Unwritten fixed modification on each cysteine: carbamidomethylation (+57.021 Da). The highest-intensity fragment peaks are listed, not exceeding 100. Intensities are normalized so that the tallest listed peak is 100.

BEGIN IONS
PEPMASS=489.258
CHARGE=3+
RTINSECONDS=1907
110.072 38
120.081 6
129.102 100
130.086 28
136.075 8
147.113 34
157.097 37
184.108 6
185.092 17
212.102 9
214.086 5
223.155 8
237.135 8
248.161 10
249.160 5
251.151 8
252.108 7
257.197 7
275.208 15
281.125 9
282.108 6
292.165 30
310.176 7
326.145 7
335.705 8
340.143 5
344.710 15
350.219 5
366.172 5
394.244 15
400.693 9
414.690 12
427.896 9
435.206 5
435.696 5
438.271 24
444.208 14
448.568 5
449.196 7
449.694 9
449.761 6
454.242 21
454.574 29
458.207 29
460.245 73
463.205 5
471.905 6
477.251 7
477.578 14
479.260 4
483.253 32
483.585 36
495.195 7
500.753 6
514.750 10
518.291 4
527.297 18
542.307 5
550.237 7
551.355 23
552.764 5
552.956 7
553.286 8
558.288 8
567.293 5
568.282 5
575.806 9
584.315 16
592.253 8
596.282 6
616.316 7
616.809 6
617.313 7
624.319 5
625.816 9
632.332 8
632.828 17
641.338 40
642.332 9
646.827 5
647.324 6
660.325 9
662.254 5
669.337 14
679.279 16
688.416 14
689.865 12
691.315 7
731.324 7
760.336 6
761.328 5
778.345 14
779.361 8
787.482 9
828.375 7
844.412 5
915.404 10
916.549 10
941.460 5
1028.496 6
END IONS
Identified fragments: 110.07 immonium H, 129.10 y1-H2O, 130.09 y1-NH3, 136.08 immonium Y, 147.11 y1, 157.10 a2, 184.11 internal PN-CO, 185.09 b2, 212.10 internal PN, 223.16 internal HI-CO, 237.14 internal VH, 251.15 internal HI, 252.11 internal NH, 257.20 y2-H2O, 275.21 y2, 281.13 b3-H2O, 282.11 b3-NH3, 292.17 internal YK, 326.15 internal PNN, 340.14 b6 2+, 344.71 y5 2+, 350.22 internal VHI, 394.24 y6 2+, 427.90 y10 3+, 438.27 y3, 449.69 b8-NH3 2+, 449.76 y7-H2O 2+, 458.21 b8 2+, 460.25 y11 3+, 463.21 internal PNNH, 479.26 internal EVHI, 483.25 parent-H2O 3+, 483.59 parent-NH3 3+, 495.20 internal NNHE, 514.75 b9 2+, 518.29 y8-H2O 2+, 527.30 y8 2+, 542.31 internal HIYK, 550.24 b5, 551.36 y4, 575.81 y9-NH3 2+, 584.32 y9 2+, 596.28 b10 2+, 632.33 y10-H2O 2+, 632.83 y10-NH3 2+, 641.34 y10 2+, 660.33 b11 2+, 662.25 b6-NH3, 679.28 b6, 688.42 y5, 689.87 y11 2+, 691.32 internal PNNHEV, 760.34 b7-H2O, 761.33 b7-NH3, 778.35 b7, 787.48 y6, 915.40 b8, 1028.50 b9
Ranked matches:
1. SPNNHEVHIYKK (prob. 0.99)
Elemental formula: C65H100N20O19 | Calculated mass: 1464.7474 Da | Matched intensity: 73% | Bonds covered: 11 of 11 | Residues whose order the peaks leave open: none

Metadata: Sample: Homo sapiens. Acquired with HCD fragmentation.